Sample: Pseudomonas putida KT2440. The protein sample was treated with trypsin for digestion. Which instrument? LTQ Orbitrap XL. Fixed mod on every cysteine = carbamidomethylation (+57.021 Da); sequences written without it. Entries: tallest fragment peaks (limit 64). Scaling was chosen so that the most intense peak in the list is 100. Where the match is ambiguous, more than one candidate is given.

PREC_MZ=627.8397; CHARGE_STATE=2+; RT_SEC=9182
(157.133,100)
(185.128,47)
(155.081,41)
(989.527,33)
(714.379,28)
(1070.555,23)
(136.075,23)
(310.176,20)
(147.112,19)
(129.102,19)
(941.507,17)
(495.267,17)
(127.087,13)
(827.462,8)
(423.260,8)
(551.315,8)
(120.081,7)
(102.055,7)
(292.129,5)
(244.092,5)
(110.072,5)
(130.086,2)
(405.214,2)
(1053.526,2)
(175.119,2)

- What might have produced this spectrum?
  ALENLYQIYK
P(correct): 0.99

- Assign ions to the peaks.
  [(102.055, "immonium E"), (129.102, "y1-H2O"), (130.086, "y1-NH3"), (136.075, "immonium Y"), (147.112, "y1"), (157.133, "a2"), (185.128, "b2"), (244.092, "int. EN"), (292.129, "int. YQ"), (310.176, "y2"), (405.214, "int. LYQ"), (423.260, "y3"), (551.315, "y4"), (714.379, "y5"), (827.462, "y6"), (941.507, "y7"), (1053.526, "y8-NH3"), (1070.555, "y8")]

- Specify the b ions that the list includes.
  b2.